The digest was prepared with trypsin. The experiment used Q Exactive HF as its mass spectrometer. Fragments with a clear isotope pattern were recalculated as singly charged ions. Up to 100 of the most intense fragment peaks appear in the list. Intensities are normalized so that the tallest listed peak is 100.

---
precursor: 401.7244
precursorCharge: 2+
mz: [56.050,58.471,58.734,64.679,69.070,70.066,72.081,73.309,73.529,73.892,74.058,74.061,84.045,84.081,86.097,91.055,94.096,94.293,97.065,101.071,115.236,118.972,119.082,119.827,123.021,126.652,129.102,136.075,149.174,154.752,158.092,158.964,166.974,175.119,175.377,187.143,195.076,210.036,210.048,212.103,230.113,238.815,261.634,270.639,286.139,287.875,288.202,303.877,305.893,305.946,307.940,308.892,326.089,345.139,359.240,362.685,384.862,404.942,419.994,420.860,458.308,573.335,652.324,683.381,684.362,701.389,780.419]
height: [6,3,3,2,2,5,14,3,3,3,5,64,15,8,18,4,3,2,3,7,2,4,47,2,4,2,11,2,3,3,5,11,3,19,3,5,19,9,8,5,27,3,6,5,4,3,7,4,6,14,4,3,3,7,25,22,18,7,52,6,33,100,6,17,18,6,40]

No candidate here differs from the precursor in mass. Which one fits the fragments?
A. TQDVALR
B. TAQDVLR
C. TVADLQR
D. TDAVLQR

Option A, TQDVALR.

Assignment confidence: very strong, 99%
Peak assignments:
175.12  y_1
288.20  y_2
359.24  y_3
458.31  y_4
573.34  y_5
701.39  y_6
230.11  b_2
345.14  b_3
158.09  y_1-NH3
683.38  y_6-H2O
684.36  y_6-NH3
212.10  b_2-H2O
74.06  a_1
286.14  int DVA
72.08  V immonium
84.05  Q-NH3 immonium
86.10  L/I immonium
101.07  Q immonium